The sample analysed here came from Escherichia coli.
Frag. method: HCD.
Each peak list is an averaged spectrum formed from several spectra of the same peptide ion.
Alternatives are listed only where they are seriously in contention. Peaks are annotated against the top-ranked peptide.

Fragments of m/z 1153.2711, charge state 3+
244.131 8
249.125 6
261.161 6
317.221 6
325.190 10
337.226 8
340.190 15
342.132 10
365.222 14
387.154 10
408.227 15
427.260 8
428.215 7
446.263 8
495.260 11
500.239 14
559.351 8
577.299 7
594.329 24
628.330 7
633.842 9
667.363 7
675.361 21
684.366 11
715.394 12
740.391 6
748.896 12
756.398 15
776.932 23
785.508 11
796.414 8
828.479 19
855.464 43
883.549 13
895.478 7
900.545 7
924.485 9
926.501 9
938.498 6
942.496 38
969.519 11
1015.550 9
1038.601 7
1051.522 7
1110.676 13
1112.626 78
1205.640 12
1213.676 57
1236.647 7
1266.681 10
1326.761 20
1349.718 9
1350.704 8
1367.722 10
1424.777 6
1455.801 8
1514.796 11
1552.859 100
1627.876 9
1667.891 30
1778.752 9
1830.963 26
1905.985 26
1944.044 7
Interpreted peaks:
317.221	y3 +VAK
446.263	y4 +E
559.351	y5 +L
900.545	y8 +DLL
1112.626	y10 +PD
1213.676	y11 +T
1326.761	y12 +I
1455.801	y13 +E
1552.859	y14 +P
776.932	y14++
1667.891	y15 +D
1830.963	y16 +Y
1944.044	y17 +I
387.154	b4
500.239	b5 +L
628.330	b6 +K
756.398	b7 +Q
855.464	b8 +V
942.496	b9 +S
577.299	b11++ +PN
1266.681	b12 +L
633.842	b12++
1367.722	b13 +T
684.366	b13++
1514.796	b14 +F
1627.876	b15 +I
1905.985	b17 +YD
924.485	b9-H2O
1349.718	b13-H2O
1350.704	b13-NH3
675.361	b13-H2O++
748.896	b14-H2O++
249.125	internal TF
261.161	internal FI
325.190	internal PNL
340.190	internal PEI
342.132	internal DPE
667.363	internal PDDLLL
Likeliest peptide: ADAELKQVSPNLTFIYDPEITPDDLLLEVAK (very high)
Mods: none
Explained intensity: 73%
Species: Escherichia coli
Residues the ladder does not order: A1-E4, P10-N11, P22-D23, D24-L26, V29-K31